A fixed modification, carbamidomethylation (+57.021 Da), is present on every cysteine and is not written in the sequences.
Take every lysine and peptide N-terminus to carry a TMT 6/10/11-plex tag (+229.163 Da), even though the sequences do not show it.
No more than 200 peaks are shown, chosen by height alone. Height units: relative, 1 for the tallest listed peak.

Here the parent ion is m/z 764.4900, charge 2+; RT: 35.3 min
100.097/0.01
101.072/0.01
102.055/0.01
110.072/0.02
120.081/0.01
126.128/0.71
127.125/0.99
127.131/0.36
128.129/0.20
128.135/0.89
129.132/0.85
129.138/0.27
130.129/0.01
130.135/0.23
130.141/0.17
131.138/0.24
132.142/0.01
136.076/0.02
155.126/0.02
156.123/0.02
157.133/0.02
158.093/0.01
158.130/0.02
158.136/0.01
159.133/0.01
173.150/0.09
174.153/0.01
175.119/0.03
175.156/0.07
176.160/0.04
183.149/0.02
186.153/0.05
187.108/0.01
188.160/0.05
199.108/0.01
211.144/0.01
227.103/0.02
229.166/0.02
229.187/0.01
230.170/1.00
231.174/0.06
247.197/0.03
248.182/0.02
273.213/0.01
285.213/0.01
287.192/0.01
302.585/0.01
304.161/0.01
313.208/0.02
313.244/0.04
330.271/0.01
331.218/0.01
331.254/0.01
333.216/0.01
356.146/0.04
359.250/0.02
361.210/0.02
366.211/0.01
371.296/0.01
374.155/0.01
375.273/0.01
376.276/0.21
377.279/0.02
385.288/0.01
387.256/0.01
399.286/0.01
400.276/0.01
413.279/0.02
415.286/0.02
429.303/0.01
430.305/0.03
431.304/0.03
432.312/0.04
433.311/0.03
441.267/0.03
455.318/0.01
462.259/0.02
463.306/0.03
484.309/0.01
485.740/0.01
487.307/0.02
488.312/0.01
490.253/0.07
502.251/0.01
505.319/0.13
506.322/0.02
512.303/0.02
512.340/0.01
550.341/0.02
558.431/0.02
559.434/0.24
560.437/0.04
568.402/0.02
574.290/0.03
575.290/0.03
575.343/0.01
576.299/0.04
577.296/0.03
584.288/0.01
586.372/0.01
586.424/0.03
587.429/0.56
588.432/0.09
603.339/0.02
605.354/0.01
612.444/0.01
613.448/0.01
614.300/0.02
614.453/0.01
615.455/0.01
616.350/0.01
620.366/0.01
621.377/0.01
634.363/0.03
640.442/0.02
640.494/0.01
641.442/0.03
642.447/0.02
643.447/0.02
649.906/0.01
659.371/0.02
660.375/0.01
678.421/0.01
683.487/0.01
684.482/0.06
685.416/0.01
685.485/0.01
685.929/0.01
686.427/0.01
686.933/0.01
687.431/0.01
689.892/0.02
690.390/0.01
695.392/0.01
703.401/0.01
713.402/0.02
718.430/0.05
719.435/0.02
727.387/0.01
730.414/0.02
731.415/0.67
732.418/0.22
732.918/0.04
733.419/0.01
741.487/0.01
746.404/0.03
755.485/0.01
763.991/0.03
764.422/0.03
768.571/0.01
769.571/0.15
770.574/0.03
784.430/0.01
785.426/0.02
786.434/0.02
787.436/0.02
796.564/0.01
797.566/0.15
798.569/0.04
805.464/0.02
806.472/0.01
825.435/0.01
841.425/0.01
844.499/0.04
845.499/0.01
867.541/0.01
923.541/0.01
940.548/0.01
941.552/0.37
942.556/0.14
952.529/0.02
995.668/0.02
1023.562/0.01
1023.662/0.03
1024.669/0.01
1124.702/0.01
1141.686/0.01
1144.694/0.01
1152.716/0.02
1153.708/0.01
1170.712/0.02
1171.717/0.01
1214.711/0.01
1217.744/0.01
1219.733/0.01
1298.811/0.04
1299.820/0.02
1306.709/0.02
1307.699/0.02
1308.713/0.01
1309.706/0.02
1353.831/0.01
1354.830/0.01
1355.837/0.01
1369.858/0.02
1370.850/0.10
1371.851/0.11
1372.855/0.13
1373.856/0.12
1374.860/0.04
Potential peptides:
- KPIPEEK [99%]
Mods: only the fixed ones; Precursor mass error: +0.9 ppm; Matched intensity: 76%; Backbone bonds with an ion: 6 of 6; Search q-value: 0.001; Source protein: Titin (Ttn, A2ASS6); Species: Mus musculus; Order not fixed by the main ion series: none
Peak labels: [(230.17, "whole tag"), (127.13, "tag reporter"), (128.14, "tag reporter"), (129.13, "tag reporter"), (126.13, "tag reporter"), (731.42, "y4"), (587.43, "b1"), (941.55, "y6"), (127.13, "tag reporter"), (129.14, "tag reporter"), (559.43, "a1"), (131.14, "tag reporter"), (130.14, "tag reporter"), (732.42, "y4 M+1"), (376.28, "y1"), (128.13, "tag reporter"), (130.14, "tag reporter"), (769.57, "a3"), (797.57, "b3"), (942.56, "y6 M+1"), (505.32, "y2"), (588.43, "b1 M+1"), (684.48, "b2"), (231.17, "whole tag M+1"), (844.50, "y5"), (560.44, "a1 M+1"), (356.15, "internal PEE"), (798.57, "b3 M+1"), (1023.66, "b5"), (770.57, "a3 M+1"), (634.36, "y3"), (506.32, "y2 M+1"), (183.15, "internal PI-CO"), (377.28, "y1 M+1"), (713.40, "y4-H2O"), (227.10, "internal PE"), (487.31, "y2-H2O"), (359.25, "y1-NH3"), (995.67, "a5"), (685.49, "b2 M+1"), (923.54, "y6-H2O"), (733.42, "y4 M+2"), (845.50, "y5 M+1"), (211.14, "internal PI"), (616.35, "y3-H2O"), (366.21, "y4²⁺"), (755.49, "p-H2O²⁺"), (199.11, "internal PE-CO"), (130.13, "tag reporter"), (488.31, "y2-H2O M+1"), (512.34, "b5²⁺"), (132.14, "tag reporter M+1"), (102.06, "Imm-E"), (1024.67, "b5 M+1")]

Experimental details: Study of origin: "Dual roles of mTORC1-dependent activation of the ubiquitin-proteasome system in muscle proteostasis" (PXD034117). Sample organism: Mus musculus. Digestion enzyme: trypsin. The peptides were measured on Q Exactive HF.